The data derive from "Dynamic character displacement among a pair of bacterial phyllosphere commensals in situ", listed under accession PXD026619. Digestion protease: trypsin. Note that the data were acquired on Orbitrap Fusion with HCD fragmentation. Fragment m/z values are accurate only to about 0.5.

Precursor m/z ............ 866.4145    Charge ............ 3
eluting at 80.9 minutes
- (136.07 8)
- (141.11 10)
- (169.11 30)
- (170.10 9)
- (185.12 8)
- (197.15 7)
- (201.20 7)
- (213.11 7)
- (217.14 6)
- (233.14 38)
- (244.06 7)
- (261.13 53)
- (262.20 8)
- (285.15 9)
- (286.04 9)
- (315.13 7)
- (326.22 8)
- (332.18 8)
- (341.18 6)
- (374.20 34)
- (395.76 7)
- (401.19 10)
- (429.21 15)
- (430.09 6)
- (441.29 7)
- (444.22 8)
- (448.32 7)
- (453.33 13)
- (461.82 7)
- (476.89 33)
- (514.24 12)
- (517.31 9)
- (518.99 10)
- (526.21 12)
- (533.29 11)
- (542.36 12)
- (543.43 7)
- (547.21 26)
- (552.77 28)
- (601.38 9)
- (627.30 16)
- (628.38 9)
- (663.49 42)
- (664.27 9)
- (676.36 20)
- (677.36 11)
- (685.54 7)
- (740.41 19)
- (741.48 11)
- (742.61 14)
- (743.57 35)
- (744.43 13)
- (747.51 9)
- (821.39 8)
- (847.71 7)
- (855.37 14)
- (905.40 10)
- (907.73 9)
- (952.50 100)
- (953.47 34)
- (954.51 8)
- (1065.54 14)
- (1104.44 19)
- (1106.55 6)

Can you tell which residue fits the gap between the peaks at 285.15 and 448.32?
The interval measures 163.17 and matches tyrosine (Y), residue mass 163.06.

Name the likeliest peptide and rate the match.
HFYVENDQAPAPYLPDITTSYR
Certainty: confident

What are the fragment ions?
213.11 -> y3 2+, 526.21 -> y4, 627.30 -> y5, 740.41 -> y6, 855.37 -> y7, 952.50 -> y8, 476.89 -> y8 2+, 1065.54 -> y9, 533.29 -> y9 2+, 663.49 -> y11 2+, 747.51 -> y13 2+, 285.15 -> b2, 448.32 -> b3, 547.21 -> b4, 395.76 -> b6 2+, 905.40 -> b7, 453.33 -> b7 2+, 517.31 -> b8 2+, 1104.44 -> b9, 552.77 -> b9 2+, 601.38 -> b10 2+, 685.54 -> b12 2+, 676.36 -> b5 or b12-H2O 2+, 136.07 -> Imm-Y, 628.38 -> y5 isotope, 741.48 -> y6 isotope, 953.47 -> y8 isotope

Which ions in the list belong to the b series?
b2, b3, b4, b6, b7, b8, b9, b10 and b12.

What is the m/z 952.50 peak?
Identity of m/z 952.50: y8 - the last 8 residues (PDITTSYR), charge 1+.

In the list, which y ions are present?
y3, y4, y5, y6, y7, y8, y9, y11 and y13.